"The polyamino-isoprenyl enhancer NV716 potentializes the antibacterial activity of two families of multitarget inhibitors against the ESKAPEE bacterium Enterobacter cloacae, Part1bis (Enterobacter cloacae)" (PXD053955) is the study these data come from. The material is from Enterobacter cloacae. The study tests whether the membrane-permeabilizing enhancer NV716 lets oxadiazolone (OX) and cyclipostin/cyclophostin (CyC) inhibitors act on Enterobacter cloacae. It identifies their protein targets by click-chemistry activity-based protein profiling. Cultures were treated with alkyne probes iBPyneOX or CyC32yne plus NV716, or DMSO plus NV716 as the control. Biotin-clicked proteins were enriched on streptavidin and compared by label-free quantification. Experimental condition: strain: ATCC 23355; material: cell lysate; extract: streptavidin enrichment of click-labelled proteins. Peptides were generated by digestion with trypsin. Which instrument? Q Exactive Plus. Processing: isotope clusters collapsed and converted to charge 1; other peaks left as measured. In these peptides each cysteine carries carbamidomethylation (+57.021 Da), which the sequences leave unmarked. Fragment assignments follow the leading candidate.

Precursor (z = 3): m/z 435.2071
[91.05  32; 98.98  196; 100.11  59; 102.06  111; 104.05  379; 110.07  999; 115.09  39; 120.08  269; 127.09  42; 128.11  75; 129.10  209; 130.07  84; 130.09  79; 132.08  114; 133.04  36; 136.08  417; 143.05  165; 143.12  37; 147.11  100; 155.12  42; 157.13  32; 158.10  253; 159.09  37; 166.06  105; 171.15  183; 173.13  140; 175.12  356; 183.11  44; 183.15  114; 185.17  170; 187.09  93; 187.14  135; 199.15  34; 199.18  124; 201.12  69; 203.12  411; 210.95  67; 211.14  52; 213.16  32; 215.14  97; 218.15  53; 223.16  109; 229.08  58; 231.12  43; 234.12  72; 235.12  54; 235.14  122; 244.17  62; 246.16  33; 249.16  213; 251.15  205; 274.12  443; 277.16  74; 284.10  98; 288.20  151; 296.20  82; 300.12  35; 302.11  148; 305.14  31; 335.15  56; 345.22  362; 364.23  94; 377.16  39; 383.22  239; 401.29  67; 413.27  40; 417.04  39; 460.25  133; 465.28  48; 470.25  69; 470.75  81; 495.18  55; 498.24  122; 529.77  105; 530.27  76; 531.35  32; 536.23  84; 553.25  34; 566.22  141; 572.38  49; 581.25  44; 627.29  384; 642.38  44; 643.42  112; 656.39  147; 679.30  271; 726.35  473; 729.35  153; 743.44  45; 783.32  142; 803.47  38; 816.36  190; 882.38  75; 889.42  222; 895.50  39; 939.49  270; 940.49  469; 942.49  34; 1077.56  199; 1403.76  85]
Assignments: y1 +R (175.12), y2 +A (246.16), y3 +H (383.22), y4 +D (498.24), y5 +E (627.29), y6 +V (726.35), y7 +Y (889.42), b2 +DW (302.11), y5-18^2+ (305.14), b2-18 (284.10), a2 (274.12), imm E (102.06), imm H (110.07), imm Y (136.08), imm W (159.09)
Suggested sequence: DWLYVEDHAR [99%]
Chemical formula: C59H82N16O18; Calculated mass: 1302.5993 Da; Explained intensity: 30%; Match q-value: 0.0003; Order taken from the database: D1-W2